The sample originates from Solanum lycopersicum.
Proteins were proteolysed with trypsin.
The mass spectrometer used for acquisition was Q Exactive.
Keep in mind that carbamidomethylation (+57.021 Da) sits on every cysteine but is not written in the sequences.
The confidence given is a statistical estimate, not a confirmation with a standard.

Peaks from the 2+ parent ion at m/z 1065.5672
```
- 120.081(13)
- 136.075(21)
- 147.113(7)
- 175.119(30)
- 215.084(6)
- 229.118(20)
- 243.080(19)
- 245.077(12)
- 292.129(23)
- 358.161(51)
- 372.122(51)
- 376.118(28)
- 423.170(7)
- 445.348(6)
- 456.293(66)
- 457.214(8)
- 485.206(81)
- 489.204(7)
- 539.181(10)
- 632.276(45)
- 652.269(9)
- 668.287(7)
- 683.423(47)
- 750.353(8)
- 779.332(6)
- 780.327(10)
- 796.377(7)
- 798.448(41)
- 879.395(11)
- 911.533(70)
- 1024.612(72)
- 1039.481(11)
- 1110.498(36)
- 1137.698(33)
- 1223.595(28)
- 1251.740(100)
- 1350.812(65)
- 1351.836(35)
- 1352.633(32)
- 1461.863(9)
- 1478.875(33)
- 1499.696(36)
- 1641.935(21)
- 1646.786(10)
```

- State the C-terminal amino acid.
  Arginine, i.e. R.

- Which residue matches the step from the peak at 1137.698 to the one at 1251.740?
  The difference is 114.042, which corresponds to asparagine (N), residue mass 114.043.

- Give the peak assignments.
  175.119  y1
456.293  y4
683.423  y6
798.448  y7
911.533  y8
1024.612  y9
1137.698  y10
1251.740  y11
1350.812  y12
1478.875  y13
1641.935  y14
229.118  b2
358.161  b3
489.204  b4
652.269  b5
780.327  b6
879.395  b7
1461.863  y13-NH3
245.077  int(DE)
292.129  int(YQ)
376.118  int(DEM)
423.170  int(MYQ)
539.181  int(DEMY)
136.075  imm. Y

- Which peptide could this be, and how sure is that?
  IDEMYQVNLILDNLPAIR
Probability: 0.99

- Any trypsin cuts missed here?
  None present.

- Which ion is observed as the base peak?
  For m/z 1251.740, the assignment is y11: the last 11 residues (NLILDNLPAIR), charge 1+.

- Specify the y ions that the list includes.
  y1, y4, y6, y7, y8, y9, y10, y11, y12, y13 and y14.